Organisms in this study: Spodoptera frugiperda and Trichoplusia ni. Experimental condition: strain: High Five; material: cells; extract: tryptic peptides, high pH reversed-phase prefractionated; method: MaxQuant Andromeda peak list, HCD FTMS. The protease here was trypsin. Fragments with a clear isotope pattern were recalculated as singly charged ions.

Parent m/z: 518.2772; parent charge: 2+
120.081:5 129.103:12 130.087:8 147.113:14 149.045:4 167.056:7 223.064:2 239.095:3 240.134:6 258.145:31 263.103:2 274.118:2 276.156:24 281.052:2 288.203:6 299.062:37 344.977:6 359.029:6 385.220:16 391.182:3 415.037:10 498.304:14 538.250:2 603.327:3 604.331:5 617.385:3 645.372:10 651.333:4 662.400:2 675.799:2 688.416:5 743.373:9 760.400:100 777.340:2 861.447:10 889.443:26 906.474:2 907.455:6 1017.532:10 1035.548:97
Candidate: RLDIFDEK
How sure: 99%
Other contenders: none close
Mods: none
Calculated monoisotopic mass: 1034.5397 Da
Precursor error: +0.2 ppm
Bonds covered: 5 of 7
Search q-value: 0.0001
Organism: Spodoptera frugiperda
Neutral mass: 1034.540 Da
Identified fragments:
120.081 5 immonium F
129.103 12 y1-H2O
130.087 8 y1-NH3
147.113 14 y1
149.045 4 ?
167.056 7 ?
223.064 2 ?
239.095 3 ?
240.134 6 ?
258.145 31 y2-H2O
263.103 2 internal FD
274.118 2 ?
276.156 24 y2
281.052 2 ?
288.203 6 ?
299.062 37 ?
344.977 6 ?
359.029 6 ?
385.220 16 b3
391.182 3 y3
415.037 10 ?
498.304 14 b4
538.250 2 y4
603.327 3 ?
604.331 5 ?
617.385 3 ?
645.372 10 b5
651.333 4 y5
662.400 2 ?
675.799 2 ?
688.416 5 ?
743.373 9 b6-NH3
760.400 100 b6
777.340 2 ?
861.447 10 a7
889.443 26 b7
906.474 2 ?
907.455 6 ?
1017.532 10 ?
1035.548 97 precursor